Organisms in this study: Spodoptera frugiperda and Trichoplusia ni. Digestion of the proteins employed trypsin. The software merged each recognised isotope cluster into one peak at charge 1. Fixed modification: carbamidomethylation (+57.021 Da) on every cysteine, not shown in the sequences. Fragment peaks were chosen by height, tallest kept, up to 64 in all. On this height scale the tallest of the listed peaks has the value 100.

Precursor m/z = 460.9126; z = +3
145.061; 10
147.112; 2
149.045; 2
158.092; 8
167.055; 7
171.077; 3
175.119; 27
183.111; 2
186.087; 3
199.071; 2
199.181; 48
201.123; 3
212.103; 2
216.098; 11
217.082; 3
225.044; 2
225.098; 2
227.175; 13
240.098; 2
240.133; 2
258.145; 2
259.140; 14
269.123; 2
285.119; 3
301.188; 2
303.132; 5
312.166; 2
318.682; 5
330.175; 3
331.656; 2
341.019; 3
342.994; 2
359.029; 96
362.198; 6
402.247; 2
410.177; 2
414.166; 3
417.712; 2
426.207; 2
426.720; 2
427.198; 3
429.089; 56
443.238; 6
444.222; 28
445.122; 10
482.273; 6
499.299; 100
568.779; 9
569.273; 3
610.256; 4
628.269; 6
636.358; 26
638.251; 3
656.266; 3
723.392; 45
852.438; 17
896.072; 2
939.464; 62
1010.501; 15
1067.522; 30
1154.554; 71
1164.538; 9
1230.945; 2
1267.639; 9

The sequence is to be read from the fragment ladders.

At charge 3+, a precursor m/z of 460.9126 gives a neutral mass of 1379.716 Da.

y series | from C-terminus | start H2O + H+ (19.018):
y1 175.119: +156.101 = R
y3 402.247: +227.128 = possibly A + R, or L/I + N, or Q + V (order not shown)
y4 499.299: +97.052 = P
y5 636.358: +137.059 = H
y6 723.392: +87.034 = S
y7 852.438: +129.046 = E
y8 939.464: +87.026 = S
y9 1010.501: +71.037 = A
y10 1067.522: +57.021 = G
y11 1154.554: +87.032 = S
y12 1267.639: +113.085 = L/I
Remaining mass between the last y ion and MH+: 113.08 = L/I

Partial sequence: LLSGASESHP[227.128 Da]R. Leu and Ile weigh the same, so both are written L.

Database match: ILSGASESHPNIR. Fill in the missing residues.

227.128: NI, 227.127 by calculation
Total: 1379.716 Da calculated, 1379.716 Da from the precursor.

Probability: 99%
Peak labels: {"145.061": "int. SG", "158.092": "y(1)-17", "175.119": "y(1)", "183.111": "int. LS-18", "199.071": "int. SE-18", "199.181": "a(2)", "201.123": "int. LS", "212.103": "int. PN", "216.098": "int. SGA", "217.082": "int. SE", "225.098": "int. SH", "227.175": "b(2)", "240.133": "int. LSG-18", "258.145": "int. LSG", "303.132": "int. SGAS", "318.682": "y(5)^2", "362.198": "y(6)^2", "402.247": "y(3)", "417.712": "y(7)-18^2", "426.720": "y(7)^2", "482.273": "y(4)-17", "499.299": "y(4)", "568.779": "y(11)-18^2", "569.273": "y(11)-17^2", "636.358": "y(5)", "723.392": "y(6)", "852.438": "y(7)", "939.464": "y(8)", "1010.501": "y(9)", "1067.522": "y(10)", "1154.554": "y(11)", "1267.639": "y(12)"}